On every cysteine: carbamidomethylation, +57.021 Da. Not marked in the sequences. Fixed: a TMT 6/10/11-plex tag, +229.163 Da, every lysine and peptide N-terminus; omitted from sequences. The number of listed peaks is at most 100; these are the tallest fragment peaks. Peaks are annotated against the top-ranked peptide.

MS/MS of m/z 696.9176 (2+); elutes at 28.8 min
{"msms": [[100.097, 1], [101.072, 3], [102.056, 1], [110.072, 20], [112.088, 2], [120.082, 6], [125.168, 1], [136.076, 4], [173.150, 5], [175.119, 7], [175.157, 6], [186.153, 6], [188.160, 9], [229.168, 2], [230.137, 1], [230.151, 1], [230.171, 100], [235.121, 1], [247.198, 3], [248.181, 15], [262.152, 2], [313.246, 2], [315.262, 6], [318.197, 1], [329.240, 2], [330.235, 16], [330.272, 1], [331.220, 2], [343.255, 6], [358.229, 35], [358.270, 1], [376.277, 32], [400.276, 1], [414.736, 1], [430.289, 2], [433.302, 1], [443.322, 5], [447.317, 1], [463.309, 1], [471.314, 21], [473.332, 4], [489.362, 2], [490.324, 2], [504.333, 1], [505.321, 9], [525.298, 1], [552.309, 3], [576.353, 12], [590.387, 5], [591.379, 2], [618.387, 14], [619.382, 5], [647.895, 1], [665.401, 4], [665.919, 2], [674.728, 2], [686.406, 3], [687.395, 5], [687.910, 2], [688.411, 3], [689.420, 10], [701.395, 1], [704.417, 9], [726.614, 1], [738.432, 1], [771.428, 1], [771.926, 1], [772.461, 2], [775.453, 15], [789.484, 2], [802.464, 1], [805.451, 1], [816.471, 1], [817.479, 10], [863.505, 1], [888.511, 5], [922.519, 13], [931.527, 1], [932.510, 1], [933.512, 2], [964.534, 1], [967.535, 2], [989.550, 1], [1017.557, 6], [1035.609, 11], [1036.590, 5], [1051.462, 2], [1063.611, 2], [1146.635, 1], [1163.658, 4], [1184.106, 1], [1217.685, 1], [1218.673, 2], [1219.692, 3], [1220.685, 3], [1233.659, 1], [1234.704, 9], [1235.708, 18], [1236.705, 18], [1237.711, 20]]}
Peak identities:
376.277: y1+ +K
505.321: y2+ +E
576.353: y3+ +A
704.417: y4+ +Q
775.453: y5+ +A
922.519: y6+ +F
1035.609: y7+ +L
358.229: b1+ +Q
471.314: b2+ +L
618.387: b3+ +F
689.420: b4+ +A
817.479: b5+ +Q
888.511: b6+ +A
1017.557: b7+ +E
686.406: y4-H2O+
687.395: y4-NH3+
330.235: a1+
443.322: a2+
590.387: a3+
789.484: a5+
687.910: precursor-H2O++
688.411: precursor-NH3++
101.072: immonium Q
102.056: immonium E
120.082: immonium F
230.171: intact tag
Top candidate: QLFAQAEK (99%)
Calculated mass: 1391.8178 Da; Mass error: +2.0 ppm; Matched intensity: 58%; Protein: Leucine zipper transcription factor-like protein 1 (LZTFL1, Q9NQ48); Location: 86-93; Observed mass: 1391.821 Da; Stretches of unproven order: none

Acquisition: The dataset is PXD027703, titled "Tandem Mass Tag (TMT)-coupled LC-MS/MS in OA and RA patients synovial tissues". The sample analysed here came from Homo sapiens. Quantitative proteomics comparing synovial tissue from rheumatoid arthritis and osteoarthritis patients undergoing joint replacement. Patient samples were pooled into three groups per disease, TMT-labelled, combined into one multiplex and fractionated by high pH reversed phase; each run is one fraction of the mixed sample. Sample conditions: run type: fraction series; material: synovial tissue; mixed groups: rheumatoid arthritis pools and osteoarthritis pools; extract: high pH reversed-phase peptide fraction. Proteolysis: trypsin. Peptides were fragmented with HCD and the spectra were recorded on Q Exactive.